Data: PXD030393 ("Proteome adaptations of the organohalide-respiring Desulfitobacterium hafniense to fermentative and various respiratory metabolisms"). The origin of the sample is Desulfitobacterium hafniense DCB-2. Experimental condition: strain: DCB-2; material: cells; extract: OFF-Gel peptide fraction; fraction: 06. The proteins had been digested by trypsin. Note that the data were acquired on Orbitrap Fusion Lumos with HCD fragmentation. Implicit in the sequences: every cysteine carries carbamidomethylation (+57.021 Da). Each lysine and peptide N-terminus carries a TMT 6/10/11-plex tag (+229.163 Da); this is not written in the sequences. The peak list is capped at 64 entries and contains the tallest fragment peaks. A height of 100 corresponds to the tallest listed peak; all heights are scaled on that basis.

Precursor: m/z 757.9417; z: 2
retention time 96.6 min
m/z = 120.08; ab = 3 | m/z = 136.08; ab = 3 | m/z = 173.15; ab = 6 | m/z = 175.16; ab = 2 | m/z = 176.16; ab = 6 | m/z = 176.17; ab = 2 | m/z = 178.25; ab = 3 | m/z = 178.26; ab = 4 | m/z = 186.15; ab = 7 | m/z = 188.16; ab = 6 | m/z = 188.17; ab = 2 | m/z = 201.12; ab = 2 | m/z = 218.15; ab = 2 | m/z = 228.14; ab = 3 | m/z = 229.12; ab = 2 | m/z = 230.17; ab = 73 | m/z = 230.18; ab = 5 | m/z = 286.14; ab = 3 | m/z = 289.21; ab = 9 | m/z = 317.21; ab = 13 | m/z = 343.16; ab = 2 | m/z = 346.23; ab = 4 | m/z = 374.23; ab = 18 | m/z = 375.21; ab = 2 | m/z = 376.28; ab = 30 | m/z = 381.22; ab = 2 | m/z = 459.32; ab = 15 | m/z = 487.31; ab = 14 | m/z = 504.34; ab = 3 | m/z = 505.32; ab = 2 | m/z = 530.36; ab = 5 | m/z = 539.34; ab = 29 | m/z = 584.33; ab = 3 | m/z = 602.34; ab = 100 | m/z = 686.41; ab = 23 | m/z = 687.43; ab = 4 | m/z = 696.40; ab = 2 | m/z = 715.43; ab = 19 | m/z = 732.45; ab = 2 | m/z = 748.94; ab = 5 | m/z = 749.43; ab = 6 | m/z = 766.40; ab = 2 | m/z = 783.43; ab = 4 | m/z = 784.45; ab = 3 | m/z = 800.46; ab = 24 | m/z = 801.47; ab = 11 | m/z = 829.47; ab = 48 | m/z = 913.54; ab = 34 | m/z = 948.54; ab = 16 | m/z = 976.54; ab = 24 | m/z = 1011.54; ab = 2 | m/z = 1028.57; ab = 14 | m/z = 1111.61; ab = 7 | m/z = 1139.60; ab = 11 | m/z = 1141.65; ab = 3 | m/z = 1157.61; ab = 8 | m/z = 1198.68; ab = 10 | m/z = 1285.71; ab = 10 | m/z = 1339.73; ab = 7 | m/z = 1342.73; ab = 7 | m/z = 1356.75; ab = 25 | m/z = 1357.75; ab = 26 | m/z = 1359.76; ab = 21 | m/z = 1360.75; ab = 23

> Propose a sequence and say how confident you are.
SGLDLNFYK (0.99)

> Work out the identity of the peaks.
immonium F at 120.08, immonium Y at 136.08, internal LD-CO at 201.12, internal LN at 228.14, internal LD at 229.12, intact tag at 230.17, internal GLD at 286.14, a1 at 289.21, b1 at 317.21, internal DLN at 343.16, a2 at 346.23, b2 at 374.23, internal LNF at 375.21, y1 at 376.28, a3 at 459.32, b3 at 487.31, y2 at 539.34, b4-H2O at 584.33, b4 at 602.34, y3 at 686.41, a5 at 687.43, b5 at 715.43, p-H2O++ at 748.94, p-NH3++ at 749.43, y4-NH3 at 783.43, y4 at 800.46, a6 at 801.47, b6 at 829.47, y5 at 913.54, a7 at 948.54, b7 at 976.54, y6-NH3 at 1011.54, y6 at 1028.57, a8 at 1111.61, b8 at 1139.60, y7 at 1141.65, y8 at 1198.68

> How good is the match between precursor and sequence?
The error is +9.4 ppm, given a calculated m/z of 757.9346.

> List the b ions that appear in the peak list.
b1, b2, b3, b4, b5, b6, b7 and b8.

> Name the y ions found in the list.
y1, y2, y3, y4, y5, y6, y7 and y8.

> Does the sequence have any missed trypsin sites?
None.